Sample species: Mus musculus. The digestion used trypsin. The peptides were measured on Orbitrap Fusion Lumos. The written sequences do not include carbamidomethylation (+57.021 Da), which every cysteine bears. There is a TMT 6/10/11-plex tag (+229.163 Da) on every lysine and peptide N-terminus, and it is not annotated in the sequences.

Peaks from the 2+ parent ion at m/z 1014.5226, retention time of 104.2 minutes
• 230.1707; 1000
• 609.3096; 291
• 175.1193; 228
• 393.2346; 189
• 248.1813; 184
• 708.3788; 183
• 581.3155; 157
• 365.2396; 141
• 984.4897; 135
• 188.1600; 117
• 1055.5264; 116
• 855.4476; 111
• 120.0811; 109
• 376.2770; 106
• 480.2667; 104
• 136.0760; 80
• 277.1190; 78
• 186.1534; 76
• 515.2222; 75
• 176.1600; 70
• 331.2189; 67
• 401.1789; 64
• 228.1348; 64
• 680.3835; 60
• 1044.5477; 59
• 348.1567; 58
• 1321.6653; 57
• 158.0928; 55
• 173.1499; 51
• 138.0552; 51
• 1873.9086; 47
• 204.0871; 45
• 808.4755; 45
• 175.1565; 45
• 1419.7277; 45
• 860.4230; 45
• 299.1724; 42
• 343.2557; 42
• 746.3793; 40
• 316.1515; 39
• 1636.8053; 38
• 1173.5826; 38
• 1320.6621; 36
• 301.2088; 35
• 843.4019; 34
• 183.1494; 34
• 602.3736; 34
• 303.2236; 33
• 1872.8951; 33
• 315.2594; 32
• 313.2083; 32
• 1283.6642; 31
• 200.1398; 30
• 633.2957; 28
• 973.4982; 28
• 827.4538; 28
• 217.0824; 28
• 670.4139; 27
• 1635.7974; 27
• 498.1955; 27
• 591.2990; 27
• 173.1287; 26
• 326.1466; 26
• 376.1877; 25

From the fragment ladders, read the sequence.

A precursor at m/z 1014.5226 with charge 2+ means a neutral mass of 2027.031 Da.

y series read C-terminus first; origin at water plus a proton (19.018):
y1 175.1193: +156.1015 = R
y? 633.2957: +458.1764 = residues left unassigned
y? 746.3793: +113.0836 = L/I
y? 860.4230: +114.0437 = N
y? 1044.5477: +184.1247 = a gap that could be A + L/I
y? 1173.5826: +129.0349 = E
y? 1320.6621: +147.0795 = F
y? 1419.7277: +99.0656 = V
y? 1635.7974: +216.0697 = a gap that could be D + T, or E + S
Spacing between the final y ion and MH+: 392.24 = Y with the terminal +229.16

From a start of one proton (1.007), the b ions read from the N-terminal end:
b1 393.2346: +392.2273 = Y with the terminal +229.16
b2 480.2667: +87.0321 = S
b3 609.3096: +129.0429 = E
b4 708.3788: +99.0692 = V
b5 855.4476: +147.0688 = F
b6 984.4897: +129.0421 = E
b7 1055.5264: +71.0367 = A

From b 1055.5264, y 860.4230 and the neutral mass: 113.10 = L/I

These steps get as far as YSEVFEALNL[458.1764 Da]R, leaving the gaps open. L = Leu or Ile.

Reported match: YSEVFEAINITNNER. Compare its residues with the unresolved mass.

Gap 458.1764 -> TNNE (458.176)
Calculated mass 2027.016 Da; observed 2027.031 Da.

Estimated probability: 0.99
Fragment ions: 120.0811 (immonium F), 136.0760 (immonium Y), 158.0928 (y1-17), 175.1193 (y1), 200.1398 (int IN-28), 217.0824 (int SE), 228.1348 (int IN), 230.1707 (whole tag), 277.1190 (int FE), 299.1724 (int AIN), 316.1515 (int SEV), 348.1567 (int FEA), 365.2396 (a1), 376.1877 (int EVF), 393.2346 (b1), 401.1789 (y3-17), 480.2667 (b2), 515.2222 (y4-17), 581.3155 (a3), 591.2990 (b3-18), 609.3096 (b3), 633.2957 (y5), 680.3835 (a4), 708.3788 (b4), 746.3793 (y6), 827.4538 (a5), 843.4019 (y7-17), 855.4476 (b5), 860.4230 (y7), 984.4897 (b6), 1044.5477 (y9), 1055.5264 (b7), 1173.5826 (y10), 1320.6621 (y11), 1321.6653 (y11 13C), 1419.7277 (y12), 1635.7974 (y14), 1636.8053 (y14 13C)